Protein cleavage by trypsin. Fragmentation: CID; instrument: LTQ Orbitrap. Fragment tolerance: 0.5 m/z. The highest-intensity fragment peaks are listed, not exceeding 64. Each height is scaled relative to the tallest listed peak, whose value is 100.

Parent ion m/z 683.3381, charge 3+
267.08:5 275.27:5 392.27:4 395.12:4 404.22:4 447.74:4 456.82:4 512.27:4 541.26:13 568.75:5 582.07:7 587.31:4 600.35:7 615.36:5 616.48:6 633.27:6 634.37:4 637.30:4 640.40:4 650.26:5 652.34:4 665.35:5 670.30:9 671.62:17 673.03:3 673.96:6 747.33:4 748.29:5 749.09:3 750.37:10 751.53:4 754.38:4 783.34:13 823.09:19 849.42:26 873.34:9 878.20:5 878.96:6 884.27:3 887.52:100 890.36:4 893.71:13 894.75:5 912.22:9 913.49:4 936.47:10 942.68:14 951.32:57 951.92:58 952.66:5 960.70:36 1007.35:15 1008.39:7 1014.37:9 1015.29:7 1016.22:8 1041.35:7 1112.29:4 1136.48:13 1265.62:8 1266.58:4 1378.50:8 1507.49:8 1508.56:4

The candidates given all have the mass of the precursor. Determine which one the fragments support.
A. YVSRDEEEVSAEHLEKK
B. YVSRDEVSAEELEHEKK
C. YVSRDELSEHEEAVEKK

Candidate B. How many b and y ions match? 16 for A, 28 for B and 11 for C.

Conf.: confident, 99%
Ion assignments: 275.27: y2 | 392.27: y6(2+) | 404.22: y3 | 456.82: y7(2+) | 541.26: y4 | 568.75: b10(2+) | 600.35: y10(2+) | 633.27: b11(2+) | 652.34: y5-H2O | 670.30: y5 | 750.37: b6 | 751.53: b6+i | 754.38: b13(2+) | 783.34: y6 | 823.09: b14(2+) | 849.42: b7 | 887.52: b15(2+) | 893.71: y15(2+) | 912.22: y7 | 936.47: b8 | 942.68: b16-H2O(2+) or y16(2+) | 951.92: b16(2+) | 1007.35: b9 | 1008.39: b9+i | 1041.35: y8 | 1136.48: b10 | 1265.62: b11 | 1266.58: b11+i | 1378.50: b12 | 1507.49: b13 | 1508.56: b13+i